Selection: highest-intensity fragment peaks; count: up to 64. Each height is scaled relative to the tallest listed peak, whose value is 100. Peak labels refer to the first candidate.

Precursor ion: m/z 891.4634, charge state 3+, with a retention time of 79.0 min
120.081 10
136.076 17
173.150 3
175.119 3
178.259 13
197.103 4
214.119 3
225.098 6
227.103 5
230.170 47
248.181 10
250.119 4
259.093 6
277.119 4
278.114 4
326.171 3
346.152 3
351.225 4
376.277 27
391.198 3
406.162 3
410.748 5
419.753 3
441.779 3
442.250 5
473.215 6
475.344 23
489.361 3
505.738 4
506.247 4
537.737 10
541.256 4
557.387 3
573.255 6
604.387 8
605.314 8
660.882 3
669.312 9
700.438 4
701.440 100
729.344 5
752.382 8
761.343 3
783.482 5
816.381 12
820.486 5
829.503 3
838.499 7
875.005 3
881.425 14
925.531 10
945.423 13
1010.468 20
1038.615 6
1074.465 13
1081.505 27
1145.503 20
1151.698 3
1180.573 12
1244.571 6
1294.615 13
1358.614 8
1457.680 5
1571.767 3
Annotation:
376.28,y1 +K(tmt)
475.34,y2 +V
604.39,y3 +E
701.44,y4 +P
351.23,y4^2
838.50,y5 +H
419.75,y5^2
925.53,y6 +S
1038.62,y7 +L
1151.70,y8 +L
506.25,b2 +(tmt)-M(ox)E
669.31,b3 +Y
816.38,b4 +F
945.42,b5 +E
1074.47,b6 +E
1145.50,b7 +A
1244.57,b8 +V
1358.61,b9 +N
820.49,y5-H2O
410.75,y5-H2O^2
442.25,b2-CH4SO
605.31,b3-CH4SO
752.38,b4-CH4SO
881.43,b5-CH4SO
1010.47,b6-CH4SO
1081.51,b7-CH4SO
1180.57,b8-CH4SO
1294.62,b9-CH4SO
1457.68,b10-CH4SO
197.10,int SH-CO
214.12,int VN
225.10,int SH
227.10,int PE
250.12,int NY-CO
259.09,int EE
277.12,int FE
278.11,int NY
326.17,int PEV
391.20,int NYL
406.16,int FEE
120.08,immonium F
136.08,immonium Y
230.17,whole tag
Match: (tmt)-M(ox)EYFEEAVNYLLSHPEVK(tmt) - 99%
Formula: C117[13C]8H188N24[15N]2O36S | Calculated mass: 2671.3609 Da | Precursor mass error: +2.8 ppm | Backbone bonds with an ion: 16 of 17 | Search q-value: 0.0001 | Order not shown by the fragments: M1-E2

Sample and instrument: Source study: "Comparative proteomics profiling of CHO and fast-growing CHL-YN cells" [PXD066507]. Organism: Cricetulus griseus. Proteolysis: trypsin. Setup: Orbitrap Fusion Lumos, HCD.